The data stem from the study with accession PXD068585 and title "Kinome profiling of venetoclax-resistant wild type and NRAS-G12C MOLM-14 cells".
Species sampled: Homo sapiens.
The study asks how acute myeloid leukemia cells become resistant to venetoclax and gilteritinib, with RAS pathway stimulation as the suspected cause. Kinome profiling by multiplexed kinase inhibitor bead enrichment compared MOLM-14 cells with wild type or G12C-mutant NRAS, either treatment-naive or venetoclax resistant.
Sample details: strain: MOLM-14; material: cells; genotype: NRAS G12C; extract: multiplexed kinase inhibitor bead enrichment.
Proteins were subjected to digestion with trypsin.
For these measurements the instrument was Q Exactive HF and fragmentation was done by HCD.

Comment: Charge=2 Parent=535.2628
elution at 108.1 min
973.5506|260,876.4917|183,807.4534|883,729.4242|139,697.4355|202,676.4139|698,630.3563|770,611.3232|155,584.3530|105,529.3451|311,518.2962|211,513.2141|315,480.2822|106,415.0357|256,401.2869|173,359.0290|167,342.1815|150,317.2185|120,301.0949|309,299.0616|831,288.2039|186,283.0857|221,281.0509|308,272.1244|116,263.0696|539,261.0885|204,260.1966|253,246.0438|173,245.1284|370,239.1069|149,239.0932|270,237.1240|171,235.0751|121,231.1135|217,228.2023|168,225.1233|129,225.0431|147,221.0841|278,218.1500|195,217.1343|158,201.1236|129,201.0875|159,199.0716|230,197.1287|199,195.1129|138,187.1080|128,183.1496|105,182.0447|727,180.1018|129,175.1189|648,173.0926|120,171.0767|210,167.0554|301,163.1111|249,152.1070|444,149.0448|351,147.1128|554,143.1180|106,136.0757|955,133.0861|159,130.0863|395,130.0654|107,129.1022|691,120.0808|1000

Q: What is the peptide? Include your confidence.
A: DM[+15.9949]MFQLLR
How sure: 99%
Competing matches: nothing close

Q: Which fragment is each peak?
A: 120.0808 -> immonium F, 175.1189 -> y1, 199.0716 -> b2-CH4SO, 235.0751 -> a2, 263.0696 -> b2, 288.2039 -> y2, 401.2869 -> y3, 529.3451 -> y4, 676.4139 -> y5, 807.4534 -> y6

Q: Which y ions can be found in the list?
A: y1, y2, y3, y4, y5 and y6.